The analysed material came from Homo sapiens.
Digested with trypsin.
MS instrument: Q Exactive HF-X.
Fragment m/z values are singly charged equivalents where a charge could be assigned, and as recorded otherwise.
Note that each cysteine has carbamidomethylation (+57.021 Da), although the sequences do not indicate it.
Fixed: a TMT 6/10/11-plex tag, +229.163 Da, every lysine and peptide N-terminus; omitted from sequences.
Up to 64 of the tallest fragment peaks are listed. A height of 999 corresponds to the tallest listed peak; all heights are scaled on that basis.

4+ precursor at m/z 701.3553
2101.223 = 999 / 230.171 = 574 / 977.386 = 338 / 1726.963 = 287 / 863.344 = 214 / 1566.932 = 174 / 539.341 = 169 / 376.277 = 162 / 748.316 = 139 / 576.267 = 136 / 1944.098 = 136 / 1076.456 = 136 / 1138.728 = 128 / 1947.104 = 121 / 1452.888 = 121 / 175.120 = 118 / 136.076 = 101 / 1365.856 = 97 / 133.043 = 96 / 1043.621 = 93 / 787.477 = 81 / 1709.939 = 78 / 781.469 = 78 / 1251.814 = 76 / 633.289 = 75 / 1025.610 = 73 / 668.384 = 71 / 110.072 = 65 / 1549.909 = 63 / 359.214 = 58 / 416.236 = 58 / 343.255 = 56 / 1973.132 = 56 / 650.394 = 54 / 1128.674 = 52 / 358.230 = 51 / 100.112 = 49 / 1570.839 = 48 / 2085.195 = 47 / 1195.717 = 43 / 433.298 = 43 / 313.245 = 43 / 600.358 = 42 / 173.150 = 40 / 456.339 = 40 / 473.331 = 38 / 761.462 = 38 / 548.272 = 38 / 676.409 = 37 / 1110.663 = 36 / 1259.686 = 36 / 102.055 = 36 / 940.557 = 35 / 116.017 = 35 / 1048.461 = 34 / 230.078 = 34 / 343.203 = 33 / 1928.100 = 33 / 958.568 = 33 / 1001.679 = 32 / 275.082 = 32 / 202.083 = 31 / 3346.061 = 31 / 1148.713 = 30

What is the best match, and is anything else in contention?
EGCGDDNVCNSNLKLEYK (confidence 0.99)

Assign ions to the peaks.
ion	m/z
immonium E	102.055
immonium C(cam)	133.043
immonium Y	136.076
internal NS	202.083
internal DN	230.078
cleaved tag	230.171
internal CN	275.082
b1	359.214
y1	376.277
b2	416.236
y2	539.341
a3	548.272
b3	576.267
b4	633.289
y3	668.384
b5	748.316
y4	781.469
b6	863.344
b7	977.386
a8	1048.461
b8	1076.456
y5	1138.728
y6	1251.814
y7	1365.856
y8	1452.888
y9-NH3	1549.909
y9	1566.932
y10-NH3	1709.939
y10	1726.963

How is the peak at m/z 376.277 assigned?
m/z 376.277, ion y1, the last residue (K), charge 1+.

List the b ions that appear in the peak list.
b1, b2, b3, b4, b5, b6, b7 and b8.

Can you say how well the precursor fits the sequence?
The m/z should be 701.3556 in theory, so the error is -0.4 ppm.